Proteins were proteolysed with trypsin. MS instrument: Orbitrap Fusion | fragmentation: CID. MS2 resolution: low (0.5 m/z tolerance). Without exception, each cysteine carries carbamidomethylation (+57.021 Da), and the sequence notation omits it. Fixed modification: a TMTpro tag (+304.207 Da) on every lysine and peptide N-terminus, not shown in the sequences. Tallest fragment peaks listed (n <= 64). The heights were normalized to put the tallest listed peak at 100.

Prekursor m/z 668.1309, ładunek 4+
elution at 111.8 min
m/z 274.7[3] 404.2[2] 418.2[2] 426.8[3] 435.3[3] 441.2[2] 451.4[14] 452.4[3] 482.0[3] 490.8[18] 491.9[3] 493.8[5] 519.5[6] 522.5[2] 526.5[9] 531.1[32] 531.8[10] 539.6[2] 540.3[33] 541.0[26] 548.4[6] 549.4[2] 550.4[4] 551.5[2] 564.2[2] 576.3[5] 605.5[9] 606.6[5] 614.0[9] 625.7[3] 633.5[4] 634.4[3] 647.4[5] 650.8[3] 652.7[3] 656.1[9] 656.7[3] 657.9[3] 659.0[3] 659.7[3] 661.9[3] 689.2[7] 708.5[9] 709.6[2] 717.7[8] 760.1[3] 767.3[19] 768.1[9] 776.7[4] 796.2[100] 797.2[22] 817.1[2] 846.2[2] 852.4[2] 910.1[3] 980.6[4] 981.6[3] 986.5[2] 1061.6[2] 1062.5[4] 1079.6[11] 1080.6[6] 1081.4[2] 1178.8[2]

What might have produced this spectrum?
VEGDM[+15.9949]QVPDLDIKGPK
Posterior probability: 0.99

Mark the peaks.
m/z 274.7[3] [n/a] 404.2[2] [b1] 418.2[2] [n/a] 426.8[3] [n/a] 435.3[3] [n/a] 441.2[2] [n/a] 451.4[14] [y1] 452.4[3] [y1 iso1] 482.0[3] [n/a] 490.8[18] [b6^2] 491.9[3] [n/a] 493.8[5] [n/a] 519.5[6] [n/a] 522.5[2] [n/a] 526.5[9] [n/a] 531.1[32] [y9^3] 531.8[10] [n/a] 539.6[2] [n/a] 540.3[33] [b7^2] 541.0[26] [n/a] 548.4[6] [y2] 549.4[2] [y2 iso1] 550.4[4] [n/a] 551.5[2] [n/a] 564.2[2] [n/a] 576.3[5] [n/a] 605.5[9] [y3] 606.6[5] [n/a] 614.0[9] [n/a] 625.7[3] [n/a] 633.5[4] [n/a] 634.4[3] [n/a] 647.4[5] [n/a] 650.8[3] [n/a] 652.7[3] [n/a] 656.1[9] [y12^3] 656.7[3] [n/a] 657.9[3] [n/a] 659.0[3] [n/a] 659.7[3] [n/a] 661.9[3] [n/a] 689.2[7] [n/a] 708.5[9] [n/a] 709.6[2] [n/a] 717.7[8] [n/a] 760.1[3] [n/a] 767.3[19] [n/a] 768.1[9] [n/a] 776.7[4] [n/a] 796.2[100] [y9^2] 797.2[22] [n/a] 817.1[2] [b12^2] 846.2[2] [n/a] 852.4[2] [b5] 910.1[3] [n/a] 980.6[4] [b6] 981.6[3] [b6 iso1] 986.5[2] [n/a] 1061.6[2] [n/a] 1062.5[4] [n/a] 1079.6[11] [b7] 1080.6[6] [b7 iso1] 1081.4[2] [n/a] 1178.8[2] [n/a]

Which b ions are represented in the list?
b1, b5, b6, b7 and b12.

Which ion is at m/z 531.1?
The peak at m/z 531.1 comes from y9^3, that is, the last 9 residues (PDLDIKGPK), charge 3+.

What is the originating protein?
Neuroblast differentiation-associated protein AHNAK (AHNAK, Q09666), residues 3898 to 3913.

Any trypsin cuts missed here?
Total missed: 1 (after K13).